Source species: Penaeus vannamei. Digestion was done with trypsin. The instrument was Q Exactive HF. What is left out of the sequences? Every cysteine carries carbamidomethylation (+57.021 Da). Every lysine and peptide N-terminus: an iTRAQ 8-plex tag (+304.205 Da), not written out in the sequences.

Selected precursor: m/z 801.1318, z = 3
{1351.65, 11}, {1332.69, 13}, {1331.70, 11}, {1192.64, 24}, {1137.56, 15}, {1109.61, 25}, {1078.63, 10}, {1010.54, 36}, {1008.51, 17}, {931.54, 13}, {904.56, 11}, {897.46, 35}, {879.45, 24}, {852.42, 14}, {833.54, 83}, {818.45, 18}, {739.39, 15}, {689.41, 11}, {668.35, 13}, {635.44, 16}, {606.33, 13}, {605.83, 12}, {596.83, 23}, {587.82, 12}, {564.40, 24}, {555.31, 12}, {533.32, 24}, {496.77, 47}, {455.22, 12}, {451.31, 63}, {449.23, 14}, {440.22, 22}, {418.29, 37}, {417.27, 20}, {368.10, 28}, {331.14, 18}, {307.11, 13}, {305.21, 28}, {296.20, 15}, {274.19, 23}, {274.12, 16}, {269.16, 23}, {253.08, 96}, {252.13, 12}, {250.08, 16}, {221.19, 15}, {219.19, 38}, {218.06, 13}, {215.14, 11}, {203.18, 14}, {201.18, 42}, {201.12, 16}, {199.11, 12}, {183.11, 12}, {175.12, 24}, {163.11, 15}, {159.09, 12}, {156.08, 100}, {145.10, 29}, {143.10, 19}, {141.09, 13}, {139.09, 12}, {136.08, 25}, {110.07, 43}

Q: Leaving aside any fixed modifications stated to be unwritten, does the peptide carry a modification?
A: No, nothing to report.

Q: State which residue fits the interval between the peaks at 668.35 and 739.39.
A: Gap: 71.04 | Match: alanine (A) | Residue mass: 71.04

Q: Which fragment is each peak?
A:
451.31: y1
564.40: y2
635.44: y3
833.54: y5
417.27: y5++
904.56: y6
1078.63: y8
668.35: b3
739.39: b4
897.46: b6
1010.54: b7
1109.61: b8
274.19: y2-NH3++
879.45: b6-H2O
1192.64: b9-H2O
136.08: Y immonium
305.21: whole tag

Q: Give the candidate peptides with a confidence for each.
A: YEAAGTLVTLSSAPTAIK
Assignment confidence: 0.99
Close rivals: none

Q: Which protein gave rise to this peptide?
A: Coatomer subunit beta (C7M84_009834, A0A3R7PHF2), residues 262 to 279.

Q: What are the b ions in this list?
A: b3, b4, b6, b7 and b8.

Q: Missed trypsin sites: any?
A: Missed sites: 0.